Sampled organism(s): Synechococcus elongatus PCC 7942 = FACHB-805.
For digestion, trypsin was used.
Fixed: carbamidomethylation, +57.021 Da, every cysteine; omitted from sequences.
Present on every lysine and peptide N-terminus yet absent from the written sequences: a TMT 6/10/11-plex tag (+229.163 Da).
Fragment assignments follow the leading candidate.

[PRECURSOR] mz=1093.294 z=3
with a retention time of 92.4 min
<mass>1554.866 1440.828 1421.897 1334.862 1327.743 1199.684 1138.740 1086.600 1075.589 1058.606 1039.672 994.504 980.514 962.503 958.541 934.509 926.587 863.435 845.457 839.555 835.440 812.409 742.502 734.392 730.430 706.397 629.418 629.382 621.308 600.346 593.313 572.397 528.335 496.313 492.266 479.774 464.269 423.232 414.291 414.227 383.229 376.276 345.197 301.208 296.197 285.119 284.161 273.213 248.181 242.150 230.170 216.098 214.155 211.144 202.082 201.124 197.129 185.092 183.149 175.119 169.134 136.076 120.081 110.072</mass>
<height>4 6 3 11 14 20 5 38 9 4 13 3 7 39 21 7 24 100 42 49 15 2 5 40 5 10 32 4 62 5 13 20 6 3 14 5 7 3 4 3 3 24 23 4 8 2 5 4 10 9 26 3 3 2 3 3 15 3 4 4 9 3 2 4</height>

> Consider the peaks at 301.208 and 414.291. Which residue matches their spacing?
Here the gap is 113.083, a match for leucine or isoleucine (L/I) with its residue mass of 113.084.

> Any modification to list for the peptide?
Negative.

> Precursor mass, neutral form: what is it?
3276.860 Da; that is (m/z − 1.00728) times 3.

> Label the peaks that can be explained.
169.134 = PV-CO internal, 183.149 = PL-CO internal, 185.092 = SP internal, 197.129 = PV internal, 201.124 = LS internal, 202.082 = NS internal, 211.144 = PL internal, 214.155 = IQ-CO internal, 216.098 = NT internal, 230.170 = tag ion, 242.150 = IQ internal, 273.213 = a(1), 284.161 = SPV internal, 296.197 = PVV internal, 301.208 = b(1), 376.276 = y(1), 383.229 = SPVV internal, 414.291 = b(2), 496.313 = PVVLS internal, 528.335 = b(3), 572.397 = y(3), 629.382 = b(4), 629.418 = y(4), 730.430 = b(5), 742.502 = y(5), 839.555 = y(6), 845.457 = b(6), 926.587 = y(7), 958.541 = b(7), 1039.672 = y(8), 1058.606 = a(8), 1086.600 = b(8), 1138.740 = y(9), 1199.684 = b(9), 1327.743 = b(10), 1334.862 = y(11), 1421.897 = y(12), 1440.828 = b(11), 1554.866 = b(12)

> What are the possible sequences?
ALNTTDIQIQLNSNTSPVVLSPLGPVK, 0.99

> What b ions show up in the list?
b1, b2, b3, b4, b5, b6, b7, b8, b9, b10, b11 and b12.

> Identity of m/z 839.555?
The ion y(6) accounts for m/z 839.555: the last 6 residues (PLGPVK), charge 1+.

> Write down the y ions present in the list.
y1, y3, y4, y5, y6, y7, y8, y9, y11 and y12.

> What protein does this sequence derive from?
Beta sliding clamp (dnaN, P52023), residues 337 to 363 (not unique: other genes encoding it, 1).